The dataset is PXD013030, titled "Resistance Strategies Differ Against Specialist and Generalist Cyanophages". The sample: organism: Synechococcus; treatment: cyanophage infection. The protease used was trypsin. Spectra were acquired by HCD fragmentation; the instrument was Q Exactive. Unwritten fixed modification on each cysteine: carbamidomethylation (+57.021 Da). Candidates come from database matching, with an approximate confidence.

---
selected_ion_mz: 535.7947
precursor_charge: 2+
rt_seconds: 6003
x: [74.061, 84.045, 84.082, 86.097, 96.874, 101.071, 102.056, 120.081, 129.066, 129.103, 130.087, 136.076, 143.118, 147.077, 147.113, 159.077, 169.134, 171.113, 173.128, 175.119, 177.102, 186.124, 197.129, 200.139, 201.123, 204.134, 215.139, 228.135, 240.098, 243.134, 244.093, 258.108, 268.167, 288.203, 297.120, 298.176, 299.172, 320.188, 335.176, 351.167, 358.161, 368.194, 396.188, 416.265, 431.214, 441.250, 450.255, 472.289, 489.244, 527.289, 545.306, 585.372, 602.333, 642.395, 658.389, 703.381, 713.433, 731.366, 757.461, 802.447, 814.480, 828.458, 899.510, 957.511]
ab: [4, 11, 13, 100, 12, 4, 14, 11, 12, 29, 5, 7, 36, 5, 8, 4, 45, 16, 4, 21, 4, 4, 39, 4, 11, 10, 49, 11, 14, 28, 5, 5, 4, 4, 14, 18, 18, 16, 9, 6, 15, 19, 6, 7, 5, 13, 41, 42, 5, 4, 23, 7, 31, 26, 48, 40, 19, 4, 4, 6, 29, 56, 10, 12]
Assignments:
y1: 175.12
y4: 472.29
y5: 585.37
y6: 642.40
y7: 713.43
y8: 828.46
b2: 243.13
b3: 358.16
a2: 215.14
int DAG: 244.09
int GLP: 268.17
int PVT: 298.18
imm T: 74.06
imm E-H2O: 84.05
imm L/I: 86.10
imm E: 102.06
Top hit: LEDAGLPVTR 99%
Modified residues: none | Formula: C46H79N13O16 | Calculated mass: 1069.5768 Da | Explained intensity: 38% | Bonds covered: 6 of 9 | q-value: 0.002 | Precursor neutral mass: 1069.575 Da | Cleavage: one end was not made by the enzyme | Order taken from the database: L1-E2, P7-T9